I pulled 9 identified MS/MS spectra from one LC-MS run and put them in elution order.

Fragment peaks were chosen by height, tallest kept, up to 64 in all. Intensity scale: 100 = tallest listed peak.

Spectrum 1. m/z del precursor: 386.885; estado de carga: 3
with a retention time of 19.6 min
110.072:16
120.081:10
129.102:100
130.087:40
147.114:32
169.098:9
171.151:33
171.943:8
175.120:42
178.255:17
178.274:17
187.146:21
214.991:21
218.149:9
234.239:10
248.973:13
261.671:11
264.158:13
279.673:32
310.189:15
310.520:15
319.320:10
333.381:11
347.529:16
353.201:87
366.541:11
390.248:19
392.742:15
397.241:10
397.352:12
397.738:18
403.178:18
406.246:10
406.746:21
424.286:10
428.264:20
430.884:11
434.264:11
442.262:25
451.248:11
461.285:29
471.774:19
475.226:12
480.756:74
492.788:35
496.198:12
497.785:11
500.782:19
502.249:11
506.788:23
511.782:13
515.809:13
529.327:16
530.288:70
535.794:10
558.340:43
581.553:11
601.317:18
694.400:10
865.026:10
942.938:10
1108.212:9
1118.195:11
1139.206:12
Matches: {"VVMRDPASKR": "99%"}
Chemical formula: C48H87N17O14S; Share of listed intensity explained: 29%; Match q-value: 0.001; Protein's organism: Homo sapiens
Peak labels:
175.120: y1
390.248: y3
461.285: y4
558.340: y5
279.673: y5^2
480.756: y8^2
530.288: y9^2
601.317: b5
171.151: a2
403.178: internal MRD
502.249: internal VMRD

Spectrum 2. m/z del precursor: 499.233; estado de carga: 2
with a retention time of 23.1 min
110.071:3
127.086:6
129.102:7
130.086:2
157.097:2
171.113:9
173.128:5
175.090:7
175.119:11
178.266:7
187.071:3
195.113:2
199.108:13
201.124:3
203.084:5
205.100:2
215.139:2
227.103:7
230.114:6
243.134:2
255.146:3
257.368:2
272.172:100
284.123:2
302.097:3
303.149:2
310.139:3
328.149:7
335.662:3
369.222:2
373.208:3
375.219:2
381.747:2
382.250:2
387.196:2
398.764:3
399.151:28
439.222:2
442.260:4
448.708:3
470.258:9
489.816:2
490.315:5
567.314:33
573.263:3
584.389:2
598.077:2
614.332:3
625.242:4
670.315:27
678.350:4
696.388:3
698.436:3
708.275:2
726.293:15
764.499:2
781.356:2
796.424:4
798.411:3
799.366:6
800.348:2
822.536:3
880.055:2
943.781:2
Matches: {"TPEPGEDPR": "99%"}
Chemical formula: C41H64N12O17; Share of listed intensity explained: 58%; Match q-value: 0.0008; Protein's organism: Homo sapiens
Peak labels:
175.119: y1
272.172: y2
387.196: y3
573.263: y5
670.315: y6
335.662: y6^2
448.708: y8^2
199.108: b2
328.149: b3
726.293: b7
255.146: y2-NH3
310.139: b3-H2O
171.113: a2
187.071: internal GE
227.103: internal PE
284.123: internal EPG
302.097: internal GED
399.151: internal PGED
625.242: internal PEPGED

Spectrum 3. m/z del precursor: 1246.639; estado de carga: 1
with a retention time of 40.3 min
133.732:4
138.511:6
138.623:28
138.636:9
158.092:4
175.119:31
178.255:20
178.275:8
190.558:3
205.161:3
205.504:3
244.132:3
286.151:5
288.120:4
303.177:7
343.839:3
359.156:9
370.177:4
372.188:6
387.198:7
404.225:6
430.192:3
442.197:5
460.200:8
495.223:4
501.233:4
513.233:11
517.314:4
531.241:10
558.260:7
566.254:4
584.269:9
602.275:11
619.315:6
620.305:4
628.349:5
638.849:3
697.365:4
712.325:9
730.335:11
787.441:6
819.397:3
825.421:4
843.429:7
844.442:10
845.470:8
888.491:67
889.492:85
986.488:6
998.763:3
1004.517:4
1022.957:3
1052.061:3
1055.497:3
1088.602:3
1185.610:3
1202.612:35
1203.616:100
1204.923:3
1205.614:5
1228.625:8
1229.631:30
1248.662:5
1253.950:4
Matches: {"TAADTAAQITQR": "99%"}
Chemical formula: C50H87N17O20; Share of listed intensity explained: 38%; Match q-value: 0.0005
Peak labels:
175.119: y1
303.177: y2
404.225: y3
517.314: y4
787.441: y7
888.491: y8
244.132: b3
359.156: b4
460.200: b5
531.241: b6
602.275: b7
730.335: b8
843.429: b9
986.488: y9-NH3
513.233: b6-H2O
584.269: b7-H2O
712.325: b8-H2O
825.421: b9-H2O
1055.497: b11-NH3
1228.625: precursor-H2O
1229.631: precursor-NH3
288.120: internal ADT
372.188: internal TAAQ

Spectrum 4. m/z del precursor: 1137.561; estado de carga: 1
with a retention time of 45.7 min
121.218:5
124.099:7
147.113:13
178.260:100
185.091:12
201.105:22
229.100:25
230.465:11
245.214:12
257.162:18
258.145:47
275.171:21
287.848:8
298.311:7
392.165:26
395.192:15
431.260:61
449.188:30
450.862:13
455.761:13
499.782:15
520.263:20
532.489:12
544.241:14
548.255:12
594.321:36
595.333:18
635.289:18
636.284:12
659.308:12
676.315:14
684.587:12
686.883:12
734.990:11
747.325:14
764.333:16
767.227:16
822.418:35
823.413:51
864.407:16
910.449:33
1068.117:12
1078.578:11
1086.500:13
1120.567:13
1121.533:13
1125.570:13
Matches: {"EVSPMYGVQK": "99%"}
Chemical formula: C50H80N12O16S; Share of listed intensity explained: 28%; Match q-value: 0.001; Protein's organism: Homo sapiens
Peak labels:
147.113: y1
275.171: y2
431.260: y4
594.321: y5
822.418: y7
544.241: b5
764.333: b7
257.162: y2-H2O
392.165: internal PMY
548.255: internal PMYGV
676.315: internal PMYGVQ

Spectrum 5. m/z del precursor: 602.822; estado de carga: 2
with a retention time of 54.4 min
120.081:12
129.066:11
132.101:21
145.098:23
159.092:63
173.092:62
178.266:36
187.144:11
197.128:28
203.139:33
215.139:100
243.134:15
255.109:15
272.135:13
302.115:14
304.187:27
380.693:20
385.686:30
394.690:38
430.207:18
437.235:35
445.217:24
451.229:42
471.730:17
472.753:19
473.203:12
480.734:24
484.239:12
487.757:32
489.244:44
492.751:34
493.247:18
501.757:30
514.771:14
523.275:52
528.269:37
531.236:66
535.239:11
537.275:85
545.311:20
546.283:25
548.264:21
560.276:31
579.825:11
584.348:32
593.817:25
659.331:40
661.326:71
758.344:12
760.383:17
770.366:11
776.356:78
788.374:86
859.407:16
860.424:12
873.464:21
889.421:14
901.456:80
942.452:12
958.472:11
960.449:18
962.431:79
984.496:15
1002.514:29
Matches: {"DRMQKEITAL": "99%"}
Chemical formula: C50H89N15O17S; Share of listed intensity explained: 42%; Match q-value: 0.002
Peak labels:
132.101: y1
203.139: y2
304.187: y3
545.311: y9^2
272.135: b2
531.236: b4
659.331: b5
788.374: b6
394.690: b6^2
901.456: b7
451.229: b7^2
1002.514: b8
501.757: b8^2
537.275: b9^2
255.109: b2-NH3
770.366: b6-H2O
385.686: b6-H2O^2
984.496: b8-H2O
492.751: b8-H2O^2
493.247: b8-NH3^2
528.269: b9-H2O^2
760.383: a6
873.464: a7
593.817: precursor-H2O^2

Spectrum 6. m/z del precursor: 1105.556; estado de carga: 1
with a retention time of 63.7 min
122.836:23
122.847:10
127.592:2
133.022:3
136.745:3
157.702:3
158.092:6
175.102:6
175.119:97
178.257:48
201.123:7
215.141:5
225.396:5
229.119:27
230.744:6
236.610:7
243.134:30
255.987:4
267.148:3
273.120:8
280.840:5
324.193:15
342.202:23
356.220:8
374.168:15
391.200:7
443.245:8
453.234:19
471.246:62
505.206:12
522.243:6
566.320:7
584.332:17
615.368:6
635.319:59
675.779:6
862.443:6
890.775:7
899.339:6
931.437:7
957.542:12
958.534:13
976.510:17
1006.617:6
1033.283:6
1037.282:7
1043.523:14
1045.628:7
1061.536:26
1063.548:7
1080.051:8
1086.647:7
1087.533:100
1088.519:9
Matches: {"EVIEIMTDR": "99%"}
Chemical formula: C46H80N12O17S; Share of listed intensity explained: 62%; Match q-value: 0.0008
Peak labels:
175.119: y1
391.200: y3
522.243: y4
635.319: y5
976.510: y8
229.119: b2
342.202: b3
471.246: b4
584.332: b5
931.437: b8
505.206: y4-NH3
453.234: b4-H2O
566.320: b5-H2O
201.123: a2
1087.533: precursor-H2O
1088.519: precursor-NH3
215.141: internal IE-CO
243.134: internal IE
356.220: internal IEI

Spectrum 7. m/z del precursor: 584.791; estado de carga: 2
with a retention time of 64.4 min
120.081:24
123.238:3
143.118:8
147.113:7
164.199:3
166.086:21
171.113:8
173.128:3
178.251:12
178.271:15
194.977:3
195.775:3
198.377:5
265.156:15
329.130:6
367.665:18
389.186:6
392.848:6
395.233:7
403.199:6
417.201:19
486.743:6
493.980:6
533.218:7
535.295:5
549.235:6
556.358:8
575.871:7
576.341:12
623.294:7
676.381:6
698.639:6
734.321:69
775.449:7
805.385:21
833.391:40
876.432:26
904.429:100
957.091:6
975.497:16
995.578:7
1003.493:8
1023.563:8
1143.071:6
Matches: {"NRYDGQVAVF": "99%"}
Chemical formula: C52H77N15O16; Share of listed intensity explained: 64%; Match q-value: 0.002; Protein's organism: Homo sapiens
Peak labels:
166.086: y1
265.156: y2
549.235: b4
734.321: b6
367.665: b6^2
833.391: b7
417.201: b7^2
904.429: b8
1003.493: b9
876.432: a8
975.497: a9
143.118: internal VA-CO
171.113: internal VA
120.081: Imm-F

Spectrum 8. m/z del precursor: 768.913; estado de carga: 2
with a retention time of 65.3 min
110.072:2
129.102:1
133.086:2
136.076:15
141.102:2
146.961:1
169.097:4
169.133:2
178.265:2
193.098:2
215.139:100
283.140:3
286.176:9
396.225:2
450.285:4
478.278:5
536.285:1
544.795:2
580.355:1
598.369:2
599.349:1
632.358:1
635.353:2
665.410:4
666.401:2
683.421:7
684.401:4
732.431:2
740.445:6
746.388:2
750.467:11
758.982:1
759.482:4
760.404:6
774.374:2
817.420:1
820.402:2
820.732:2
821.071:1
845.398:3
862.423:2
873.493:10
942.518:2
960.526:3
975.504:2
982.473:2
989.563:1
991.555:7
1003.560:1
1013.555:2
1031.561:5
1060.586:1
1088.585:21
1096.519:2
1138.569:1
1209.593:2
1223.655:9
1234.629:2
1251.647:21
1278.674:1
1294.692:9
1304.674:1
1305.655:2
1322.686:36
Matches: {"ILNHPGQISAGYAPV": "99%"}
Chemical formula: C70H109N19O20; Share of listed intensity explained: 75%; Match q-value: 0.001
Peak labels:
215.139: y2
286.176: y3
478.278: b4
632.358: b6
760.404: b7
873.493: b8
960.526: b9
1031.561: b10
1088.585: b11
544.795: b11^2
1251.647: b12
1322.686: b13
942.518: b9-H2O
1013.555: b10-H2O
536.285: b11-NH3^2
1234.629: b12-NH3
1304.674: b13-H2O
1305.655: b13-NH3
450.285: a4
1060.586: a11
1223.655: a12
1294.692: a13
141.102: internal AP-CO
169.097: internal AP
283.140: internal PGQ
396.225: internal PGQI
110.072: Imm-H
136.076: Imm-Y

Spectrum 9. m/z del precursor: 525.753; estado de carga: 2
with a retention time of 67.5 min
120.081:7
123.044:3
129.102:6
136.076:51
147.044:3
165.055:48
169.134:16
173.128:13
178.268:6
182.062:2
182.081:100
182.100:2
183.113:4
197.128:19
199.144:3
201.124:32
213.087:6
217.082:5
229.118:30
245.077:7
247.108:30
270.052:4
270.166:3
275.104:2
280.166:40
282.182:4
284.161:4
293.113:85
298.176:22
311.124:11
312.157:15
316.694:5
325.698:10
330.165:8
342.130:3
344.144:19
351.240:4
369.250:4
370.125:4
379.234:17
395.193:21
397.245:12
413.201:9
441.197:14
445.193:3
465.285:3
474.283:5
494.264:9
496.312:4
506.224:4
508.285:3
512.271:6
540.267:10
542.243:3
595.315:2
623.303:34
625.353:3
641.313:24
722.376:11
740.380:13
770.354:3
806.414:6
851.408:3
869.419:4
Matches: {"VEDPVTVEY": "99%"}
Chemical formula: C47H71N9O18; Share of listed intensity explained: 70%; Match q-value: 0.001
Peak labels:
182.081: y1
311.124: y2
229.118: b2
344.144: b3
441.197: b4
540.267: b5
641.313: b6
740.380: b7
869.419: b8
293.113: y2-H2O
623.303: b6-H2O
722.376: b7-H2O
851.408: b8-H2O
201.124: a2
413.201: a4
512.271: a5
169.134: internal PV-CO
197.128: internal PV
213.087: internal DP
217.082: internal ED-CO
245.077: internal ED
280.166: internal PVT-H2O
298.176: internal PVT
312.157: internal DPV
330.165: internal TVE
342.130: internal EDP
397.245: internal PVTV
136.076: Imm-Y

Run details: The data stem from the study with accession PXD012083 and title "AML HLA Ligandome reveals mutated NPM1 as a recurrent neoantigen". Sample source (organism): Homo sapiens. Sample conditions: clinical group: acute myeloid leukemia; extract: HLA-bound peptides (immunoprecipitation). No protease digestion was performed before the peptides were measured. Acquired with HCD fragmentation.